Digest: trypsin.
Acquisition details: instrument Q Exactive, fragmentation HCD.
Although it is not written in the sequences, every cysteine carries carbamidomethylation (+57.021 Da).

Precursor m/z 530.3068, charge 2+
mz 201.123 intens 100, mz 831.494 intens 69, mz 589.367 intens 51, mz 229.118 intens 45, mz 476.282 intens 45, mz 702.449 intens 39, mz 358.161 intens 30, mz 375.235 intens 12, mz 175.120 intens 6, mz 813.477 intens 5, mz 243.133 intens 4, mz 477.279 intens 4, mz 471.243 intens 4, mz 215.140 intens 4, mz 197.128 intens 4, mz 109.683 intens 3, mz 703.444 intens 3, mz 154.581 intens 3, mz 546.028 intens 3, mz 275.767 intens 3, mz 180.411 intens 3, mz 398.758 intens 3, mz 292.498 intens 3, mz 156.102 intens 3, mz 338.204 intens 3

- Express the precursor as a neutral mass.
  Evaluating 2 × (m/z − 1.00728) gives 1058.599 Da.

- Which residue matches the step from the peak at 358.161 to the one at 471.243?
  The distance between the peaks is 113.082, which fits the residue mass of leucine or isoleucine (L/I), 113.084.

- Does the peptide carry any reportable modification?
  No modifications to list.

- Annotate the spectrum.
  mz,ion
175.120,y(1)
375.235,y(3)
476.282,y(4)
589.367,y(5)
702.449,y(6)
831.494,y(7)
229.118,b(2)
358.161,b(3)
471.243,b(4)
813.477,y(7)-H2O
201.123,a(2)
197.128,int LT-H2O
215.140,int LT
243.133,int IE

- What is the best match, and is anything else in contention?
  1. DIELLTSIR	0.99

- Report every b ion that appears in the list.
  b2, b3 and b4.